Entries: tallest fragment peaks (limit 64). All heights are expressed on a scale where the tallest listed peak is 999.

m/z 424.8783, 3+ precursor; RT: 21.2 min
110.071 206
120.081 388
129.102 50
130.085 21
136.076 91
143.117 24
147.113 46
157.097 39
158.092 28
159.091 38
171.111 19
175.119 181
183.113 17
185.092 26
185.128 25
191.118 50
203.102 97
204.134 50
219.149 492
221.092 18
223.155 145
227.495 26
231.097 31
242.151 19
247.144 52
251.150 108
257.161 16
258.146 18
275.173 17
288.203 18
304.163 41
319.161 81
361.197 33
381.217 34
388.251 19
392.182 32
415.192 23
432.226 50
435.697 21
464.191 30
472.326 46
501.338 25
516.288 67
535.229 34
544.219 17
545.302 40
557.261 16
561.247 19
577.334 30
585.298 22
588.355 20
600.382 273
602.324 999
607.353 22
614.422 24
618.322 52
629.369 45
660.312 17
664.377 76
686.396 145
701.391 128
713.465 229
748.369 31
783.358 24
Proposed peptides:
1. AFLASPEHMNR (25%)
2. other (75%)
Measured neutral mass: 1271.613 Da
Explained peaks: 110.071 = Imm-H | 120.081 = Imm-F | 158.092 = y1-NH3 | 175.119 = y1 | 191.118 = a2 | 392.182 = y6^2+ | 435.697 = y7^2+ | 557.261 = y4 | 783.358 = y6

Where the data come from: Species: Bos taurus. The sample: strain: Holstein; material: rumen epithelium. The digesting enzyme was trypsin. The mass spectrometer used was Q Exactive HF, with HCD as the fragmentation method.